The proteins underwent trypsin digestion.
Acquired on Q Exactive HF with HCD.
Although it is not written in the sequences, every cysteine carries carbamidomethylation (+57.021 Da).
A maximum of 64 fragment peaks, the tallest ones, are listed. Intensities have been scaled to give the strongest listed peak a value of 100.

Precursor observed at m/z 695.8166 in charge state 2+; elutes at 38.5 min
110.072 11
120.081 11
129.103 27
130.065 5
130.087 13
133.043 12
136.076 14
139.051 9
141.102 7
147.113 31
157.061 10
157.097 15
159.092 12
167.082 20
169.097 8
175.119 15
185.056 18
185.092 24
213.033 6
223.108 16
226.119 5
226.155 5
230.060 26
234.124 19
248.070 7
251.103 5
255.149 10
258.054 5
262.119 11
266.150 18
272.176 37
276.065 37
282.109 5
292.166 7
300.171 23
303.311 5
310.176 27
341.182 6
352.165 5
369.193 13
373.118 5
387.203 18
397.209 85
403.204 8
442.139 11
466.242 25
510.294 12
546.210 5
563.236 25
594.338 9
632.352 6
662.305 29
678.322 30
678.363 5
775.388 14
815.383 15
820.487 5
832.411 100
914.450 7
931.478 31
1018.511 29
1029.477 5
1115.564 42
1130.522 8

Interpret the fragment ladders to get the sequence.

Precursor: m/z 695.8166; charge: 2+; neutral mass: 1389.619 Da.

y ladder (C-terminus first), start = water + proton (19.018):
y1 175.119: +156.101 = R
y3 403.204: +228.085 = a gap that could be M + P, or N + N
y4 563.236: +160.032 = C(+57.02)
y5 662.305: +99.069 = V
y6 775.388: +113.083 = L/I
y7 832.411: +57.023 = G
y8 931.478: +99.067 = V
y9 1018.511: +87.033 = S
y10 1115.564: +97.053 = P
How far from the last y ion to MH+? 275.06 = a gap that could be C(+57.02) + D

We read the b series from the N-terminus, starting from a proton (1.007):
b2 276.065: +275.058 = a gap that could be C(+57.02) + D
b3 373.118: +97.053 = P

Putting the steps together: [275.058]PSVGLVC[228.085]R. This is not a full sequence. Each L may be isoleucine.

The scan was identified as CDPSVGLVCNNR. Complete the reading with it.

C[Carbamidomethyl]D accounts for the 275.058 gap (calc. 275.058).
NN accounts for the 228.085 gap (calc. 228.086).
Its calculated mass is 1389.613 Da, and the precursor gives 1389.619.

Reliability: near certain
Fragment ions:
- y1, 175.119
- y3, 403.204
- y4, 563.236
- y5, 662.305
- y6, 775.388
- y7, 832.411
- y8, 931.478
- y8^2, 466.242
- y9, 1018.511
- y10, 1115.564
- b2, 276.065
- b3, 373.118
- y4-NH3, 546.210
- y7-NH3, 815.383
- y8-NH3, 914.450
- b2-H2O, 258.054
- b4-H2O, 442.139
- a1, 133.043
- a2, 248.070
- internal-PSVG, 341.182